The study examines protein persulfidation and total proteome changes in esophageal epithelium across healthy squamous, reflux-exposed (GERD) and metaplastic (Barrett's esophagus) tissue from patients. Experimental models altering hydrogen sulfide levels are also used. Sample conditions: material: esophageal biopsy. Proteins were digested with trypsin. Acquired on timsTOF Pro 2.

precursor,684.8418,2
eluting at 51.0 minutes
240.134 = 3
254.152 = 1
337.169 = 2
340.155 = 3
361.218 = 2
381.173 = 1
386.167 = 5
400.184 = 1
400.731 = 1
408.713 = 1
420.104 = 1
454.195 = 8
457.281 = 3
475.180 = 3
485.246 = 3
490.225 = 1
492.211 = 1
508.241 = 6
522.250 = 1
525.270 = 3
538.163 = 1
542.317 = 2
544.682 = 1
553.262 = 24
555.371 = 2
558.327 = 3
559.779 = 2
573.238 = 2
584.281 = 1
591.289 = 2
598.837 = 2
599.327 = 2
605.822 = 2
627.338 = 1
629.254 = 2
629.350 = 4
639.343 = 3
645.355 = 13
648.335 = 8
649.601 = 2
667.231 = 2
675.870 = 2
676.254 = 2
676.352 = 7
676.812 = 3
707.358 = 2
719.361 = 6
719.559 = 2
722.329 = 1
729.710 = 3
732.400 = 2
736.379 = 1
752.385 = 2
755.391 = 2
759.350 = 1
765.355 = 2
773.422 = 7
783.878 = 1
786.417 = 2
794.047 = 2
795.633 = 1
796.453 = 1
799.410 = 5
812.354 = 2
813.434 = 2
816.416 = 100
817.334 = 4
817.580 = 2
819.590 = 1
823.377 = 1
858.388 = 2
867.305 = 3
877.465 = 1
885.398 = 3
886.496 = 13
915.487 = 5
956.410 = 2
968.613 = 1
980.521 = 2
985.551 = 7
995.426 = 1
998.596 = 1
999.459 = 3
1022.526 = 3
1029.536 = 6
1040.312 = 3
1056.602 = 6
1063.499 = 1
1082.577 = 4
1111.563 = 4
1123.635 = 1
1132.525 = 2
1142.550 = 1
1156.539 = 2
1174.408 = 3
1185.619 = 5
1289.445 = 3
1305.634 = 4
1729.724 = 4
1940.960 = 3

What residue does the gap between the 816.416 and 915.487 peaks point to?
The step is 99.071; valine (V) has residue mass 99.068 and matches it.

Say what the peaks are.
- y3, 361.218
- y6, 648.335
- y7, 719.361
- y8, 816.416
- y8(2+), 408.713
- y9, 915.487
- y10, 1029.536
- b3, 340.155
- b4, 454.195
- b5, 553.262
- y8-17, 799.410
- y11-17, 1111.563
- a5, 525.270

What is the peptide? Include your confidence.
[-17.0265]-QEVNVPAGETSVR
Assignment confidence: 0.99

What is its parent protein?
Collagen alpha-1(VII) chain (COL7A1, Q02388), residues 281 to 293.

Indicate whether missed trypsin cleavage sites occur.
No missed sites.